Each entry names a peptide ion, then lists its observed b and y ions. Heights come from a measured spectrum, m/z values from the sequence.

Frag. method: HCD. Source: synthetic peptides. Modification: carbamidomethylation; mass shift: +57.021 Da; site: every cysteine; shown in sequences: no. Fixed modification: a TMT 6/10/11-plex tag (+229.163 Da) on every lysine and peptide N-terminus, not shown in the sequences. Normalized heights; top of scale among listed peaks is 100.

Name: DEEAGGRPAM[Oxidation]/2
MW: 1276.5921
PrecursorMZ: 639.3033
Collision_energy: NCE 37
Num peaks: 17
166.053 21 y1
237.090 6 y2
334.143 27 y3
345.197 35 b1
472.735 100 b7++
474.240 23 b2
521.262 8 b8++
556.780 29 b9++
603.282 46 b3
604.287 8 y6
674.319 27 b4
675.324 12 y7
731.341 21 b5
788.362 36 b6
804.367 7 y8
933.409 13 y9
944.464 6 b7

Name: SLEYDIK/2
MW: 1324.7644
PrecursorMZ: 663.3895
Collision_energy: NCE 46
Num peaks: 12
317.202 100 b1
376.276 50 y1
430.286 40 b2
489.360 55 y2
559.329 66 b3
604.387 11 y3
722.392 12 b4
767.450 6 y4
837.419 60 b5
896.493 3 y5
950.503 2 b6
1009.577 2 y6

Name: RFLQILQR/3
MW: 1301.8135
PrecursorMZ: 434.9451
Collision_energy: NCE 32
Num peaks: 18
175.119 90 y1
193.639 14 b1++
267.173 5 b2++
303.178 23 y2
323.716 8 b3++
387.745 78 b4++
416.262 100 y3
444.287 82 b5++
500.829 60 b6++
529.346 91 y4
564.858 49 b7++
646.424 23 b3
657.404 49 y5
770.488 18 y6
774.482 27 b4
887.566 21 b5
917.557 18 y7
1000.651 13 b6

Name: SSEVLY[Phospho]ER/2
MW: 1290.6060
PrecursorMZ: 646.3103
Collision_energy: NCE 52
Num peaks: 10
175.119 74 y1
304.162 11 y2
317.202 19 b1
404.234 24 b2
533.277 100 b3
547.191 5 y3
632.345 27 b4
660.275 3 y4
745.429 5 b5
759.344 3 y5